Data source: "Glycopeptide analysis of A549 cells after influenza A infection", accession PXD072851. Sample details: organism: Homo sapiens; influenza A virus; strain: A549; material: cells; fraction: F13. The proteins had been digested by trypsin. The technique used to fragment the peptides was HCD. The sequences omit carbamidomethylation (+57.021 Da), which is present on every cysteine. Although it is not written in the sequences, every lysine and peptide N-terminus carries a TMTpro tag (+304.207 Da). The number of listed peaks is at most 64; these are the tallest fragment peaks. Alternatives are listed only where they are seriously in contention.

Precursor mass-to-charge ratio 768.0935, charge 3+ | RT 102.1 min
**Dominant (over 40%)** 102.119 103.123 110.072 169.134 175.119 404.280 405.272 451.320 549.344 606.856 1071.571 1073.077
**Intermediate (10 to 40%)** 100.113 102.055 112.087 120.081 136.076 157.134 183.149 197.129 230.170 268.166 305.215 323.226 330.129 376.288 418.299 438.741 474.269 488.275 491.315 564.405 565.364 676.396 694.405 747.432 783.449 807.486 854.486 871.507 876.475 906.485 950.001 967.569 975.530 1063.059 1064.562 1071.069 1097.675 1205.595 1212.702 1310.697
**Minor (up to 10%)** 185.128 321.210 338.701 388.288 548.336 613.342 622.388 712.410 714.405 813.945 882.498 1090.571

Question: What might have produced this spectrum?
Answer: VSGQAEVDDILAAVRPTTR
Chance of being right: 99%

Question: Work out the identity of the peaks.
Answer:
175.119,y_1
474.269,y_4
871.507,y_8
1097.675,y_10
549.344,y_10²⁺
1212.702,y_11
606.856,y_11²⁺
813.945,y_15²⁺
906.485,y_17²⁺
950.001,y_18²⁺
404.280,b_1
491.315,b_2
548.336,b_3
676.396,b_4
747.432,b_5
876.475,b_6
1090.571,b_8
1205.595,b_9
613.342,y_5-NH3
712.410,y_6-NH3
783.449,y_7-NH3
854.486,y_8-NH3
967.569,y_9-NH3
1310.697,y_12-NH3
376.288,a_1
330.129,internal VDD
102.055,imm(E)
112.087,imm(R-NH3)
305.215,cleaved tag

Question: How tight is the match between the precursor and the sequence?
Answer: The calculated m/z equals 768.0944; accordingly, the error equals -1.1 ppm.